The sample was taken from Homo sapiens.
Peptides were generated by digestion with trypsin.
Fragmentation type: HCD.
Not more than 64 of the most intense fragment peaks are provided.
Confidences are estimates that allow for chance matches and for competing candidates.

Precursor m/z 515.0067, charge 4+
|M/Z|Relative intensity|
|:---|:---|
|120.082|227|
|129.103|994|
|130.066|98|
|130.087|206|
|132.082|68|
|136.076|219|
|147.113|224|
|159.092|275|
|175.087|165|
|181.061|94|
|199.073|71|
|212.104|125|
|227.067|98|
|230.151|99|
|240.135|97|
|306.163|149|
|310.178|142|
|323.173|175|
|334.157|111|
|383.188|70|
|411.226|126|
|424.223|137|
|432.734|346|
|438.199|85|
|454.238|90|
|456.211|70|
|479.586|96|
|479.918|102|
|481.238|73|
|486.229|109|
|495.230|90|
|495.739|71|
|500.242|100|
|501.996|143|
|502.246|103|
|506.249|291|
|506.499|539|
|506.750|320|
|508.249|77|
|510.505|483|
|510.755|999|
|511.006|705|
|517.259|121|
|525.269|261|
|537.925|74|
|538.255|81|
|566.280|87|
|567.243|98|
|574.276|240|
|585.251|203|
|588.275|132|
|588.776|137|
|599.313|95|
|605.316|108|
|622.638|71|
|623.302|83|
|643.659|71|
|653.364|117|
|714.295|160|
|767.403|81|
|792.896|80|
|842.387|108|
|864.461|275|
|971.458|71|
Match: EN[Deamidated]TKEEKFWPNKNTYK
Estimated confidence: 0.99
Mods: deamidation on N2; Calculated monoisotopic mass: 2055.9902 Da; Measured neutral mass: 2055.998 Da; Order not fixed by the main ion series: E1-K7, F8-W9
Peaks accounted for: 120.082: imm F, 129.103: y1-H2O, 130.087: y1-NH3, 136.076: imm Y, 147.113: y1, 159.092: imm W, 212.104: int PN, 227.067: b2-H2O, 230.151: int TK, 306.163: int FW-CO, 310.178: y2, 334.157: int FW, 411.226: y3, 424.223: y7-NH3++, 432.734: y7++, 456.211: b4-H2O, 495.230: b8-H2O++, 510.505: parent-H2O++++, 510.755: parent-NH3++++, 511.006: parent-NH3++++ isotope, 517.259: y8-NH3++, 525.269: y4, 585.251: b5-H2O, 588.275: b9-H2O++, 588.776: b9-H2O++ isotope, 599.313: y9++, 653.364: y5, 714.295: b6-H2O, 767.403: y6, 842.387: b7-H2O, 864.461: y7